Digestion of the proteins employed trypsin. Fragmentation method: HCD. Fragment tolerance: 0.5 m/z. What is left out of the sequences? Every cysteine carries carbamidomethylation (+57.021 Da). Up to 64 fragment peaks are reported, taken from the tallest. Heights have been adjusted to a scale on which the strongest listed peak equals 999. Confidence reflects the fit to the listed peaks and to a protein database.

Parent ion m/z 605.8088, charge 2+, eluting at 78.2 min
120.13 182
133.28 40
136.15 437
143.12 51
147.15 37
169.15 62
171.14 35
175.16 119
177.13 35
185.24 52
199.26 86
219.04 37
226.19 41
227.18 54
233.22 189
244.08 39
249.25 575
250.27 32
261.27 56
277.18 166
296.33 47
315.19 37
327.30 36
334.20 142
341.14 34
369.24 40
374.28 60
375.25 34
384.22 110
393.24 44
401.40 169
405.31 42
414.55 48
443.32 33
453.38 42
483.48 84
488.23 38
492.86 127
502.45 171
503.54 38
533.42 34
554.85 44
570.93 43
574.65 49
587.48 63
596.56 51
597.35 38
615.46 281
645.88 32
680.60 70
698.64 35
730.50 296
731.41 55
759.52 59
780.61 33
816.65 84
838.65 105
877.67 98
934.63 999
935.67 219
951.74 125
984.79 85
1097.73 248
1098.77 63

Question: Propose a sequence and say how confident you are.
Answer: IYGFDITPER (confident)

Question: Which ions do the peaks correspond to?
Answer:
m/z 934.63: y8
m/z 249.25: a2
m/z 136.15: imm(Y)
m/z 730.50: y6
m/z 615.46: y5
m/z 1097.73: y9
m/z 935.67: y8 iso1
m/z 120.13: imm(F)
m/z 502.45: y4
m/z 401.40: y3
m/z 277.18: b2
m/z 334.20: b3
m/z 175.16: y1
m/z 384.22: y3-NH3
m/z 877.67: y7
m/z 1098.77: y9 iso1
m/z 731.41: y6 iso1
m/z 596.56: b5
m/z 453.38: a4
m/z 503.54: y4 iso1